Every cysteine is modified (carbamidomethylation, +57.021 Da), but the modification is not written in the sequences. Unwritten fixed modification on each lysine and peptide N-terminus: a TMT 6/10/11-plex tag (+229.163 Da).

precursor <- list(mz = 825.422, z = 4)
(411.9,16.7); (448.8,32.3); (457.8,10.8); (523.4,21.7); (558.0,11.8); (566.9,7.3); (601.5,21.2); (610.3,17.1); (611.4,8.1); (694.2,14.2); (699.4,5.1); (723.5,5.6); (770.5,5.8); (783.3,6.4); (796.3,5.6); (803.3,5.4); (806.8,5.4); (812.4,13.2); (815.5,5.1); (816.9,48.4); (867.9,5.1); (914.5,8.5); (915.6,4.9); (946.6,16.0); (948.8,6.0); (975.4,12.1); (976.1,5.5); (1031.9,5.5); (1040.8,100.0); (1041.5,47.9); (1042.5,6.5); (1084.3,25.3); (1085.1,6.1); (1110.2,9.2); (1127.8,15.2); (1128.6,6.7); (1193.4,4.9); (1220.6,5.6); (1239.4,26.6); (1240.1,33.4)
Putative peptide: VSSPVASGMSSPSGGSTVSFSHTLPDFSK
Match confidence: 0.90
Could also be: n/a
Chemical formula: C138[13C]8H230N34[15N]2O48S
Matched intensity: 50%
Backbone bonds with an ion: 10 of 28
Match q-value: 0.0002
Protein: Tensin-1 (TNS1, Q9HBL0)
Protein positions: 1515-1543
Order not fixed by the main ion series: V1-V5, S7-G8, P12-S13, G14-S19, F20-L24, P25-D26, F27-K29
What each peak is:
411.9: y5++
457.8: b8++
523.4: b9++
610.3: y3+
611.4: y3+ isotope
694.2: y18+++
699.4: b5+
770.5: b6+
914.5: b8+
915.6: b8+ isotope
946.6: b19++
948.8: y16++
1040.8: y18++
1084.3: y19++
1127.8: y20++
1193.4: y21++
1239.4: b24++

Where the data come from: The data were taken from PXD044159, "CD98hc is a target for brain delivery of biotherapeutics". Sample organism: Homo sapiens. enzyme=trypsin. Spectra were acquired by CID fragmentation; the instrument was Orbitrap Fusion. Fragment tolerance: 0.5 m/z.